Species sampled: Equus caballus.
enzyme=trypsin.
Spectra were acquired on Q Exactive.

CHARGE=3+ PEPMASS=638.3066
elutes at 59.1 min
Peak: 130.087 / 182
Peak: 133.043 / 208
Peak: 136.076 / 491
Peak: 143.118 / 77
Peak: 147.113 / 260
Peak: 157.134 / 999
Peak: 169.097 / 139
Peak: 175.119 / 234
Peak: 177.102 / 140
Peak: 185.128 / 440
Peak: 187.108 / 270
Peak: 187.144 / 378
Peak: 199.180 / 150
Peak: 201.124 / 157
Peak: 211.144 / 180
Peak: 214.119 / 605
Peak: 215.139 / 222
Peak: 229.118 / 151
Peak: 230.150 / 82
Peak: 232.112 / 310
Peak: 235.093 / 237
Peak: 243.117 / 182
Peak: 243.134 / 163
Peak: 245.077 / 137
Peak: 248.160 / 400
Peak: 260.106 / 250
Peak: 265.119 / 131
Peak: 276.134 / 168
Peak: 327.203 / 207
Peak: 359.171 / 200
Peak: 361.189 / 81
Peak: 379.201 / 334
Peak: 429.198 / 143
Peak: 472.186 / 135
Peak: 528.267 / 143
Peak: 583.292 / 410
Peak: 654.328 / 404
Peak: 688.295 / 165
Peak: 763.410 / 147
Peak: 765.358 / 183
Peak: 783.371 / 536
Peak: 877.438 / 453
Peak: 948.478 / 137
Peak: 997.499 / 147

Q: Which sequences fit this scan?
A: ALEDVC[Carbamidomethyl]VETIEAGFMTK
Reliability: high, 99%

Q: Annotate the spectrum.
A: 147.11 y1+, 248.16 y2+, 379.20 y3+, 583.29 y5+, 654.33 y6+, 783.37 y7+, 997.50 y9+, 185.13 b2+, 429.20 b4+, 528.27 b5+, 688.30 b6+, 130.09 y1-NH3+, 230.15 y2-H2O+, 361.19 y3-H2O+, 765.36 y7-H2O+, 157.13 a2+, 187.14 TI-CO internal, 201.12 VE-CO internal, 215.14 TI internal, 229.12 VE internal, 232.11 VC[Carbamidomethyl]-CO internal, 243.13 LE internal, 245.08 ED internal, 260.11 VC[Carbamidomethyl] internal, 276.13 AGF internal, 133.04 imm. C(cam)